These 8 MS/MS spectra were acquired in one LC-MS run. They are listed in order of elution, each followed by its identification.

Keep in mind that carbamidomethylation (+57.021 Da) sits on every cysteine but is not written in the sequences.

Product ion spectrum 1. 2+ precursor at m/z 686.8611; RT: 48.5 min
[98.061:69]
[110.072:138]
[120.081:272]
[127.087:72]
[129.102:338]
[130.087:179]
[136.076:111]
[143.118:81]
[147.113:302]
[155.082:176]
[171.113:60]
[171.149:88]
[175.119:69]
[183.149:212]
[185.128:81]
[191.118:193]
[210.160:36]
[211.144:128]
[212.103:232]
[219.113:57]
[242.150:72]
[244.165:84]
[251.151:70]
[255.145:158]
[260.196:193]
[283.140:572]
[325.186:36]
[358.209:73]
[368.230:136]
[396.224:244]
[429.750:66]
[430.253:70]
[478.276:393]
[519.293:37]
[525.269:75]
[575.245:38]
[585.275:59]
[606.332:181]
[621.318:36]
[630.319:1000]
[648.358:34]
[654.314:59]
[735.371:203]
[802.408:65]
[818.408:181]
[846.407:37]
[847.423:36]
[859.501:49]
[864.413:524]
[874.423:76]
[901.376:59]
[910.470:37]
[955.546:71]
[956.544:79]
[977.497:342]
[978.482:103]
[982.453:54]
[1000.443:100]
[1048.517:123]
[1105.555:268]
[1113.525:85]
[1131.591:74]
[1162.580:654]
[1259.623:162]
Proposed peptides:
- IPGGAIEESCVLK - 0.99
Assignments:
- int(PG-CO), 127.087
- y1-H2O, 129.102
- y1-NH3, 130.087
- y1, 147.113
- int(PG), 155.082
- a2, 183.149
- int(AI), 185.128
- b2, 211.144
- int(PGG), 212.103
- int(GAI), 242.150
- y2, 260.196
- int(PGGA), 283.140
- b4, 325.186
- a5, 368.230
- b5, 396.224
- y4, 519.293
- int(PGGAIE), 525.269
- y5, 606.332
- y12-H2O++, 621.318
- y12++, 630.319
- y6, 735.371
- y7-H2O, 846.407
- y7, 864.413
- y8, 977.497
- y10, 1105.555
- b11, 1113.525
- y11, 1162.580
- y12, 1259.623

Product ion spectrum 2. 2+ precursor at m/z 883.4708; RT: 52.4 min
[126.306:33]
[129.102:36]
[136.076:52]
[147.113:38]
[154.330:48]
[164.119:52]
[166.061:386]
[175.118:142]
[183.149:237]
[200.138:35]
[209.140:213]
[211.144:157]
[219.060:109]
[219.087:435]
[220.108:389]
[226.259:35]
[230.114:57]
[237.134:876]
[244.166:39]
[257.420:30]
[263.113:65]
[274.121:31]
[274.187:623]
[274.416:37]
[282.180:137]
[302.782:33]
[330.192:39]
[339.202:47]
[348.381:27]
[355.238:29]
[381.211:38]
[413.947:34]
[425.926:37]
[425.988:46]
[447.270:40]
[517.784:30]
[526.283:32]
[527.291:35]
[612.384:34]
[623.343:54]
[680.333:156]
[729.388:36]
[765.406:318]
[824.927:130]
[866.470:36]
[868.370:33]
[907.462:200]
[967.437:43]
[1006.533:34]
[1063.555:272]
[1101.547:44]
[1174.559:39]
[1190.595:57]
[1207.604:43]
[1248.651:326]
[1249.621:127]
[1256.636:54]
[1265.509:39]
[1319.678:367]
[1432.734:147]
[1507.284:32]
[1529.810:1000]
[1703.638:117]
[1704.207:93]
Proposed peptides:
- VHPLAGQGVNLGFSDVR - 0.99
Assignments:
- y1, 175.118
- int(PL-CO), 183.149
- a2, 209.140
- int(PL), 211.144
- b2, 237.134
- y2, 274.187
- int(PLA), 282.180
- int(PLAG), 339.202
- b4, 447.270
- y6, 680.333
- y15++, 765.406
- y16-H2O++, 824.927
- y8, 907.462
- y9, 1006.533
- y10, 1063.555
- y12, 1248.651
- y13, 1319.678
- y14, 1432.734
- y15, 1529.810

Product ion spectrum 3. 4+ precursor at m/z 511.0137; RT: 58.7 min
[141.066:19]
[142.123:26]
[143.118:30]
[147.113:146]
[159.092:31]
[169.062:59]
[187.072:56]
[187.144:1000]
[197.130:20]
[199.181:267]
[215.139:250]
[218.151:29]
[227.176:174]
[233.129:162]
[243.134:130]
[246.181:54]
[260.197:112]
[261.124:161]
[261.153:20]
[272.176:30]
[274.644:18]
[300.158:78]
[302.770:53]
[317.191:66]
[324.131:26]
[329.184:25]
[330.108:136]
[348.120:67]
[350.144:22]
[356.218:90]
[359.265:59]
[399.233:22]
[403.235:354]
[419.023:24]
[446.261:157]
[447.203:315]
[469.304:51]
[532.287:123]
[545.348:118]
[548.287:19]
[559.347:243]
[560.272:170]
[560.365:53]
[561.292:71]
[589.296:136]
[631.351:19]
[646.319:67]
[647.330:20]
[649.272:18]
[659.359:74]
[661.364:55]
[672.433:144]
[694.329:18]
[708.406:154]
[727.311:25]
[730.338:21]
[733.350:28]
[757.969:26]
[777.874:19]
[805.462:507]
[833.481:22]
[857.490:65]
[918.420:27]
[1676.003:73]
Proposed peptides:
- LLIEIFADHAGQSGGGEQAK - 0.90
Assignments:
- y1, 147.113
- a2, 199.181
- y2, 218.151
- b2, 227.176
- y3-NH3, 329.184
- b4, 469.304
- y6, 589.296
- y7, 646.319
- y15++, 730.338
- y8, 733.350
- y16-H2O++, 777.874
Looks chimeric with: TLPYWIVK/2 at m/z 510.30, with b2 215.139, y2 246.181, y3 359.265, y4 545.348, y5 708.406, y6 805.462

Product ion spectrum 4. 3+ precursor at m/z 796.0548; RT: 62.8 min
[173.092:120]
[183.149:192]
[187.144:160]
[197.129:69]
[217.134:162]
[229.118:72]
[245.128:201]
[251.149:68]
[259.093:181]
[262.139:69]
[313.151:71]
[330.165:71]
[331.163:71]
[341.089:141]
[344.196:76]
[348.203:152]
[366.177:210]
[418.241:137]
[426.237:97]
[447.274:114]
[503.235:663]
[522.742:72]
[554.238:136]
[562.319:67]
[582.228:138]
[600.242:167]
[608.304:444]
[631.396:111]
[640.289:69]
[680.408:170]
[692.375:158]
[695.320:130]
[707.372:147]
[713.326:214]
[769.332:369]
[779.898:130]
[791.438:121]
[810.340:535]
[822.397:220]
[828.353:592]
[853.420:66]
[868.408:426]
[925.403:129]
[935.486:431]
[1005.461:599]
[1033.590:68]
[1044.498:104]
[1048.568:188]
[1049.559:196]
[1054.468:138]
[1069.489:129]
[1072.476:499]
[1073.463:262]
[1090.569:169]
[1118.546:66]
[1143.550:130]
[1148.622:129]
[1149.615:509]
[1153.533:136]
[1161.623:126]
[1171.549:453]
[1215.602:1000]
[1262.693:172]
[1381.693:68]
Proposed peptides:
- EGFEHLDPFVPIHVENYTDK - 0.90
Assignments:
- y3-H2O++, 173.092
- int(VP), 197.129
- int(PF-CO), 217.134
- int(LD), 229.118
- int(PF), 245.128
- int(HL), 251.149
- y2, 262.139
- int(PFV), 344.196
- int(PIH), 348.203
- int(HLD), 366.177
- int(VPIH), 447.274
- y8++, 503.235
- b5-H2O, 582.228
- b5, 600.242
- y10++, 608.304
- y5, 640.289
- b6-H2O, 695.320
- b6, 713.326
- y6, 769.332
- y13++, 779.898
- b7-H2O, 810.340
- b7, 828.353
- y7, 868.408
- b8, 925.403
- y8, 1005.461
- b9-H2O, 1054.468
- b9, 1072.476
- y9, 1118.546
- a10, 1143.550
- b10-H2O, 1153.533
- b10, 1171.549
- y10, 1215.602
- b12, 1381.693
Looks chimeric with: TAGTLTIIDTGIGMTK/2 at m/z 796.93, with b4 331.163, y7 707.372, y9 935.486, y10 1048.568, y11 1149.615

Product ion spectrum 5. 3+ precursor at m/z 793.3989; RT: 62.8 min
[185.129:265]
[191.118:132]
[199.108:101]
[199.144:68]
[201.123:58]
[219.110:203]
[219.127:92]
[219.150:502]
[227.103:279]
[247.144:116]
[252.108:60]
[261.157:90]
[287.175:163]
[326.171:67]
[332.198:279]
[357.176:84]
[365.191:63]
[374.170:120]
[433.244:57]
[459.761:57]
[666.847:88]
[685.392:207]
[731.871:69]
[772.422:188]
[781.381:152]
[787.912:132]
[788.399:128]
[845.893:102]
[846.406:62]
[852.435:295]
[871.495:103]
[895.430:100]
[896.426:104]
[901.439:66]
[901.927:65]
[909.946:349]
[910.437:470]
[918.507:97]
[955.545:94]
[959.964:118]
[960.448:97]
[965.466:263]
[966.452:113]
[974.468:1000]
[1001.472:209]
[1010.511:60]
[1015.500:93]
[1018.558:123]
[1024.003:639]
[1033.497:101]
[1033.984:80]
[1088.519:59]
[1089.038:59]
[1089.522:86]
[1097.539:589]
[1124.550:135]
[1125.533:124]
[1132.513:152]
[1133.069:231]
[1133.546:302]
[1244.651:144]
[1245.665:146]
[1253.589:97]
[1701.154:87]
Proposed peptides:
- LAFVEDELEVAEDRVRSGESK - 0.90
Assignments:
- b2, 185.129
- int(FV-CO), 219.150
- int(FV), 247.144
- b3, 332.198
- y8++, 459.761
- y12++, 666.847
- y14++, 787.912
- y15++, 852.435
- y16-NH3++, 901.439
- y16++, 909.946
- y8, 918.507
- y17-H2O++, 965.466
- y17++, 974.468
- y18++, 1024.003
- y19++, 1097.539
- y20-NH3++, 1124.550

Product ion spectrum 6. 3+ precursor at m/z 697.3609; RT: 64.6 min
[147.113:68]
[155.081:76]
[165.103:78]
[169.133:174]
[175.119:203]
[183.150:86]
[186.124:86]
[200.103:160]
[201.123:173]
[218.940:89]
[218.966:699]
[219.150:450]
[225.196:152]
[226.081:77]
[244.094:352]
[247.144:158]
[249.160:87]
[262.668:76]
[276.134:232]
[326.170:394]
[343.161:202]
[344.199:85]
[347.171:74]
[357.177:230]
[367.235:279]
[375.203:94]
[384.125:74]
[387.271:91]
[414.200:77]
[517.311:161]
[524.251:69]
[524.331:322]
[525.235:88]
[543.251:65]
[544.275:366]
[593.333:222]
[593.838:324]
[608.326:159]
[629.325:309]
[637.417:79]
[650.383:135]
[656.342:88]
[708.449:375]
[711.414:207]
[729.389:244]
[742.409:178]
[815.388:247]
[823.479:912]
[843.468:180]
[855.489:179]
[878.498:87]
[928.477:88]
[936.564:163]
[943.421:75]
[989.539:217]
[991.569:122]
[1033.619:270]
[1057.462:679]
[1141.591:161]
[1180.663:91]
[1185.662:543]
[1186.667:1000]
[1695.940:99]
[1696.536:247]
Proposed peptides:
- YLEHLDDGNPLDALHVLR - 0.99
Assignments:
- y1, 175.119
- a2, 249.160
- y4++, 262.668
- int(PLD), 326.170
- y3, 387.271
- y9++, 517.311
- y4, 524.331
- b4, 543.251
- y11-H2O++, 593.838
- y5, 637.417
- b5, 656.342
- y6, 708.449
- y7, 823.479
- y8, 936.564
- b8, 943.421
- y9, 1033.619
- b9, 1057.462
- y11-H2O, 1186.667

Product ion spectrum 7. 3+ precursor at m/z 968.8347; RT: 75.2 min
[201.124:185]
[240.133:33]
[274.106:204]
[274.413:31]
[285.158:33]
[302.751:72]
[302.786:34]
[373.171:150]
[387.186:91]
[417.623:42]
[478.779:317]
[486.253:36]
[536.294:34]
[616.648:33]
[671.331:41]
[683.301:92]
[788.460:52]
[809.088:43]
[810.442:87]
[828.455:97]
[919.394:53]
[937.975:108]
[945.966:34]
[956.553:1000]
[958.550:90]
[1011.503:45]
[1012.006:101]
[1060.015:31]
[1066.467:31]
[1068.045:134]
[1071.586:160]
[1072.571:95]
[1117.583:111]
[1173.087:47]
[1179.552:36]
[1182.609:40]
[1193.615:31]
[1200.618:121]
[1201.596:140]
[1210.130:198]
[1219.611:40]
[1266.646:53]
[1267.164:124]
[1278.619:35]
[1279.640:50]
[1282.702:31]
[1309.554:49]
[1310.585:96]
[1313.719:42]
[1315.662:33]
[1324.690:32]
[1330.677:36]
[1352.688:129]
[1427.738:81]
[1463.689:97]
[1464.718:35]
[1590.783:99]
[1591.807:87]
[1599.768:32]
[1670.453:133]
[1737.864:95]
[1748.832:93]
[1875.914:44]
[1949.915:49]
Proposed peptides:
- VTGDLGQVLFHFYNLEDPASIRDAVK - 0.99
Assignments:
- b2, 201.124
- b3-H2O, 240.133
- b4, 373.171
- int(TGDL), 387.186
- y9++, 478.779
- b5, 486.253
- y10++, 536.294
- b7, 671.331
- y7, 788.460
- y16++, 937.975
- y9, 956.553
- y17++, 1011.503
- y17++ 13C, 1012.006
- y18++, 1068.045
- y10, 1071.586
- y19++, 1117.583
- y20-NH3++, 1173.087
- y11-H2O, 1182.609
- y11, 1200.618
- y21-NH3++, 1201.596
- y21++, 1210.130
- y22++, 1266.646
- y12, 1313.719
- y23-NH3++, 1315.662
- y24++, 1352.688
- y13, 1427.738
- y14, 1590.783
- b14, 1591.807
- y15, 1737.864

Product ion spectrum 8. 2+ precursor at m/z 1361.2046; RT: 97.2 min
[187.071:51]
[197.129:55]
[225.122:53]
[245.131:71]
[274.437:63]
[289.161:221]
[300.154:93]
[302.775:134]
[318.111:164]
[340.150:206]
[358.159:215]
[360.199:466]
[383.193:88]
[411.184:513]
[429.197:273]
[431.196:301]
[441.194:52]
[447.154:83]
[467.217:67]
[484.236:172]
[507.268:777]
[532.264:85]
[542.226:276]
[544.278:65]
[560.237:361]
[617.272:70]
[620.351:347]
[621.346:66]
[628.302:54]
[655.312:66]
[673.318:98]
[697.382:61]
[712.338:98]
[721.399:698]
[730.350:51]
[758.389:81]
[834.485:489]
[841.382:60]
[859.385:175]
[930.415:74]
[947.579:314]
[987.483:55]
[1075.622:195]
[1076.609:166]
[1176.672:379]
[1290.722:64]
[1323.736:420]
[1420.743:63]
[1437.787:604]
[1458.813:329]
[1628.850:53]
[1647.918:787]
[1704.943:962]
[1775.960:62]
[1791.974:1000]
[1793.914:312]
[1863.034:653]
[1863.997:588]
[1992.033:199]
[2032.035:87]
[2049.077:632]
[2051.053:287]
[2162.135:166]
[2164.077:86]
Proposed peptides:
- ELDAMLGEASGPINFTQLLTLFANR - 0.99
Assignments:
- int(DA), 187.071
- b2-H2O, 225.122
- int(ML), 245.131
- y2, 289.161
- int(LDA), 300.154
- int(DAM), 318.111
- b3-H2O, 340.150
- b3, 358.159
- y3, 360.199
- b4-H2O, 411.184
- b4, 429.197
- int(LDAM), 431.196
- y4, 507.268
- b5-H2O, 542.226
- b5, 560.237
- y5, 620.351
- b6-H2O, 655.312
- b6, 673.318
- b7-H2O, 712.338
- y6, 721.399
- b7, 730.350
- y7, 834.485
- b8-H2O, 841.382
- b8, 859.385
- b9, 930.415
- y9, 1075.622
- y10, 1176.672
- y11, 1323.736
- y12-NH3, 1420.743
- y12, 1437.787
- y14, 1647.918
- y15, 1704.943
- y16, 1791.974
- y18, 1992.033
- y19-NH3, 2032.035
- y19, 2049.077
- y20, 2162.135

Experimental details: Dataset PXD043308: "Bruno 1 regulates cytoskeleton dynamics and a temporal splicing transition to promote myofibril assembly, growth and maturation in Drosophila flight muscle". Sample species: Drosophila melanogaster. Sample details: material: flight muscle. Peptides were generated by digestion with trypsin. Acquired on Q Exactive HF with HCD.